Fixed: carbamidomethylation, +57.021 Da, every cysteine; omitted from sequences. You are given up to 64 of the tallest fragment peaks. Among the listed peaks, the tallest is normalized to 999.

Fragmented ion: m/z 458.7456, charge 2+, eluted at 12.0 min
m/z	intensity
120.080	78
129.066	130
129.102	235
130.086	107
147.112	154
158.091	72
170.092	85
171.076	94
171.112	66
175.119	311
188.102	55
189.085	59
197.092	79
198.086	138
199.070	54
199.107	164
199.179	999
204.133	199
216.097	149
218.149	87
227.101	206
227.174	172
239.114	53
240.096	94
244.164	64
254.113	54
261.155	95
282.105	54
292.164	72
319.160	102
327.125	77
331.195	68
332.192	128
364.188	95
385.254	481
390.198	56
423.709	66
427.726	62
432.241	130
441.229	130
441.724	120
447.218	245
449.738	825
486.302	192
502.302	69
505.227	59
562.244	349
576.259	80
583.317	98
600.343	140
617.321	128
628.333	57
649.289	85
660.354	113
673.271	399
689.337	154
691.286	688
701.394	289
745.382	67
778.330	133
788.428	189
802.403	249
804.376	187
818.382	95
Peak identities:
y1: 175.119
y3: 385.254
y4: 486.302
y5: 600.343
y6: 701.394
y7: 788.428
b2: 216.097
y1-NH3: 158.091
y5-NH3: 583.317
y5-NH3++: 292.164
b2-H2O: 198.086
b2-NH3: 199.070
a2: 188.102
parent-H2O++: 449.738
Peptide candidates:
* QSTNTPLR, probability 99%
Elemental formula: C37H65N13O14 | Calculated mass: 915.4774 Da | Cleavages seen: 6 of 7 | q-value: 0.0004 | Observed mass: 915.477 Da | Order not fixed by the main ion series: P6-L7

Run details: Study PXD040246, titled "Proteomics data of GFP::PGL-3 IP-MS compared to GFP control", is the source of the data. The sample is from Caenorhabditis elegans. Sample details: material: embryos; treatment: heat stress (26 °C); extract: GFP-Trap immunoprecipitation. The proteins were cleaved with trypsin. Instrument: Orbitrap Exploris 480, HCD.